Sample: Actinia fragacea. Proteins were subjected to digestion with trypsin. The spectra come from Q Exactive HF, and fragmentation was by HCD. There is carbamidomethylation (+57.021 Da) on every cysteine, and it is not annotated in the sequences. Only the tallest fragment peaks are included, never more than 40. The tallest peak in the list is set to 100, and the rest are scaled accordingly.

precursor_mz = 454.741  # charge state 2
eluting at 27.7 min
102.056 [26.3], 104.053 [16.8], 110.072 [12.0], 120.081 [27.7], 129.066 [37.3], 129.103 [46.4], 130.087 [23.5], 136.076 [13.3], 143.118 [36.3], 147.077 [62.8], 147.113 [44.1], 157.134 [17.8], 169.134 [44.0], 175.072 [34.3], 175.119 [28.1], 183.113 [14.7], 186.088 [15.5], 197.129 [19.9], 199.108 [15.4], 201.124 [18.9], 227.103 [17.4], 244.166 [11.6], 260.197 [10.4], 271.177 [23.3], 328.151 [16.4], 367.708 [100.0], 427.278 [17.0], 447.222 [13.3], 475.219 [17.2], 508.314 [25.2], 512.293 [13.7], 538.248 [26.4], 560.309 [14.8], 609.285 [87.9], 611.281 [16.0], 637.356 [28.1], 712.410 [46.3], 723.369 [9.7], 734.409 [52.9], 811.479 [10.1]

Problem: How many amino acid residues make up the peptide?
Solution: Its length is 8 residues.

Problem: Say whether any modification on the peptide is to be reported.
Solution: Negative.

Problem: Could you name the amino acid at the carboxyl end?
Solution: Lysine [K].

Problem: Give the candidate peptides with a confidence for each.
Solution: SSPETFLK (0.99)

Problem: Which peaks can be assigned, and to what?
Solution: {"147.113": "y1", "260.197": "y2", "508.314": "y4", "637.356": "y5", "734.409": "y6", "367.708": "y6^2", "175.072": "b2", "129.103": "y1-H2O", "130.087": "y1-NH3", "147.077": "a2", "328.151": "internal PET", "475.219": "internal PETF", "102.056": "Imm-E", "120.081": "Imm-F"}